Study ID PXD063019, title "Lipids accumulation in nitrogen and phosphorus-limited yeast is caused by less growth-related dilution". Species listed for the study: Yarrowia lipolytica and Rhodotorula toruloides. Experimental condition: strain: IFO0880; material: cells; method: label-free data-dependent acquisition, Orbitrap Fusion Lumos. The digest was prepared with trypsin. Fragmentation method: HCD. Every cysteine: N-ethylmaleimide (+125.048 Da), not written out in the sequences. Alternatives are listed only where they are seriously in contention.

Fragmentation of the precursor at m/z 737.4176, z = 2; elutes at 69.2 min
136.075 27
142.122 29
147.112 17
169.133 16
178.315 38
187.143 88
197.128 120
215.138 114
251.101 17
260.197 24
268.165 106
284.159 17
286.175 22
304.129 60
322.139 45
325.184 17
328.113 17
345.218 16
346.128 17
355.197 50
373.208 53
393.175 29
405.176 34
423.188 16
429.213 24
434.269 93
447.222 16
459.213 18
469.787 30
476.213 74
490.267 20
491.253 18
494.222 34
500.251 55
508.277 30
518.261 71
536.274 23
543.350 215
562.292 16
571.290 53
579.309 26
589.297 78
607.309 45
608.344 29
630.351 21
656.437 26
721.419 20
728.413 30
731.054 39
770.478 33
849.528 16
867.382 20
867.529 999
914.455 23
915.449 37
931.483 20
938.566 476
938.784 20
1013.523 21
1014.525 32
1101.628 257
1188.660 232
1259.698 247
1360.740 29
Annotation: y1 +K at 147.112 | y2 +L at 260.197 | y5 +PSV at 543.350 | y6 +L at 656.437 | y7 +N at 770.478 | y8 +P at 867.529 | y8++ at 434.269 | y9 +A at 938.566 | y9++ at 469.787 | y10 +Y at 1101.628 | y11 +S at 1188.660 | y12 +A at 1259.698 | y12++ at 630.351 | y13 +T at 1360.740 | b2 +LT at 215.138 | b3 +A at 286.175 | b4 +S at 373.208 | b5 +Y at 536.274 | b6 +A at 607.309 | b9 +PNL at 931.483 | y8-H2O at 849.528 | b2-H2O at 197.128 | b3-H2O at 268.165 | b4-H2O at 355.197 | b5-H2O at 518.261 | b6-H2O at 589.297 | b9-NH3 at 914.455 | a2 at 187.143 | a5 at 508.277 | a6 at 579.309 | p-H2O++ at 728.413 | internal SY at 251.101 | internal PSV at 284.159 | internal ASY-H2O at 304.129 | internal ASY at 322.139 | internal PNL at 325.184 | internal ASYA at 393.175 | internal TASY at 423.188 | internal PNLPSV at 608.344 | imm Y at 136.075
Top hit: LTASYAPNLPSVLK, 0.99
Modified residues: none; Chemical formula: C68H112N16O20; Monoisotopic mass: 1472.8239 Da; Precursor error: -2.2 ppm; Order taken from the database: P10-V12